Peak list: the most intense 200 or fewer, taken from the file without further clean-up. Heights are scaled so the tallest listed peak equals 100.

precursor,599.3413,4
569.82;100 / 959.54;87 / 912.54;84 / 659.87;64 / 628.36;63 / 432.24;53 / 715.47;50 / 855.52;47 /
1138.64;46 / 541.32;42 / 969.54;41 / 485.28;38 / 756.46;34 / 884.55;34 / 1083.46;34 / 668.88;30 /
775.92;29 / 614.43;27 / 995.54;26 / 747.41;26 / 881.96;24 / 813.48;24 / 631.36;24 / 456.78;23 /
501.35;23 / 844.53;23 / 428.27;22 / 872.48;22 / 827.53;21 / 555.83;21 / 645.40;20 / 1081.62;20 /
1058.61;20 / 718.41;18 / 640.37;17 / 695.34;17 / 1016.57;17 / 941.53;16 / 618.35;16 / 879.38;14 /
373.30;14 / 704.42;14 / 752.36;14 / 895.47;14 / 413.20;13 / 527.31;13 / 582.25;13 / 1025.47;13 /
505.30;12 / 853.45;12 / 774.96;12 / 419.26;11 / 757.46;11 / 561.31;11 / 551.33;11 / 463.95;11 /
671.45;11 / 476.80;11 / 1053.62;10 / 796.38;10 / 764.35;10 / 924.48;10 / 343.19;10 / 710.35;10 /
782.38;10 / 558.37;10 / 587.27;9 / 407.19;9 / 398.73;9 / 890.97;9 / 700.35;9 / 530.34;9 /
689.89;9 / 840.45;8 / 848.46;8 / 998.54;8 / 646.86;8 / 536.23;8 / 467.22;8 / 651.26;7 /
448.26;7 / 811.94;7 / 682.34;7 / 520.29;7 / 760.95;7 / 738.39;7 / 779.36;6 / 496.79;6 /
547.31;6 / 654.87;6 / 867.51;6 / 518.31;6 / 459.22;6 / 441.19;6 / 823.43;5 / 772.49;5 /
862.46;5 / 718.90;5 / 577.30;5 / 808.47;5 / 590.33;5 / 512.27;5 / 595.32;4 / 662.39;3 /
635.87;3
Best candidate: RFQPVK(cam)VPEPTVDETIQILK 65%; else RFQPVKVPE(cam)PTVDETIQILK 10%
Precursor neutral mass: 2393.336 Da
Peak identities (best match): b(6)-NH3++ 398.73, int. PTVD 413.20, b(3)+ 432.24, b(7)-NH3++ 448.26, b(7)++ 456.78, b(8)-NH3++ 496.79, y(4)+ 501.35, b(8)++ 505.30, b(9)-NH3++ 561.31, b(9)++ 569.82, y(5)+ 614.43, b(10)++ 618.35, b(5)+ 628.36, b(11)-H2O++ 659.87, b(11)++ 668.88, y(6)+ 715.47, b(12)++ 718.41, b(13)++ 775.92, b(6)+ 813.48, b(14)++ 840.45, y(7)+ 844.53, b(15)-H2O++ 881.96, a(7)+ 884.55, b(15)++ 890.97, b(7)+ 912.54, y(8)-H2O+ 941.53, y(8)+ 959.54, y(9)+ 1058.61, b(9)+ 1138.64

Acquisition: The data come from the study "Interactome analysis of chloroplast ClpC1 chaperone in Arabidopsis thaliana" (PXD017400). Organism: Arabidopsis thaliana. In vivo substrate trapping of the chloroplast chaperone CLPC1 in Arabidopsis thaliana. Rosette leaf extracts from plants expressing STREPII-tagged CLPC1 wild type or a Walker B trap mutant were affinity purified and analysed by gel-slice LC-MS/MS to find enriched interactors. Recorded for this sample: material: rosette leaf, StrepTactin affinity eluate. Proteins were cut into peptides with trypsin. Instrument of acquisition: Q Exactive.